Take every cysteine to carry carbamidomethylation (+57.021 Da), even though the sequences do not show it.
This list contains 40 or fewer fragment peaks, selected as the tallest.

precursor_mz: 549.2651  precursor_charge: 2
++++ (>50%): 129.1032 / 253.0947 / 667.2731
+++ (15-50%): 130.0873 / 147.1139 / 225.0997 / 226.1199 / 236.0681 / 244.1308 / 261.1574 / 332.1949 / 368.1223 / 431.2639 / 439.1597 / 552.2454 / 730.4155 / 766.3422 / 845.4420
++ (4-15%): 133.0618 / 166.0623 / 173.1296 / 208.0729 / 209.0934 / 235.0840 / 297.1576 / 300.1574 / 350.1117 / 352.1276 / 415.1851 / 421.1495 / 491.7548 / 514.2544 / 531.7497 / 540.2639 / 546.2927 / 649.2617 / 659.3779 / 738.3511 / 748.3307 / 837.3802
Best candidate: DHDALDVANK
Confidence: 0.99
Could also be: -
Mods: none; Formula: C45H72N14O18; Calculated mass: 1096.5149 Da; Intensity explained: 87%; Cleavages seen: 9 of 9; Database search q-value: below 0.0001; Protein match: 60S ribosomal protein L23a (LOC113507000, A0A7E5WZK0)
Peaks accounted for:
m/z 129.1032: y1-H2O
m/z 130.0873: y1-NH3
m/z 147.1139: y1
m/z 225.0997: a2
m/z 235.0840: b2-H2O
m/z 244.1308: y2-NH3
m/z 253.0947: b2
m/z 261.1574: y2
m/z 300.1574: int DAL
m/z 332.1949: y3
m/z 350.1117: b3-H2O
m/z 368.1223: b3
m/z 415.1851: int DALD
m/z 421.1495: b4-H2O
m/z 431.2639: y4
m/z 439.1597: b4
m/z 491.7548: y9++
m/z 540.2639: prec-H2O++
m/z 546.2927: y5
m/z 552.2454: b5
m/z 649.2617: b6-H2O
m/z 659.3779: y6
m/z 667.2731: b6
m/z 730.4155: y7
m/z 738.3511: a7
m/z 748.3307: b7-H2O
m/z 766.3422: b7
m/z 837.3802: b8
m/z 845.4420: y8

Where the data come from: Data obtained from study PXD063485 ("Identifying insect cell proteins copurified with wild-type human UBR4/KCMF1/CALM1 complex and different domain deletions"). In terms of species, the sample is from Trichoplusia ni. Protein digestion was performed with trypsin. For these measurements the instrument was Orbitrap Exploris 480 and fragmentation was done by HCD.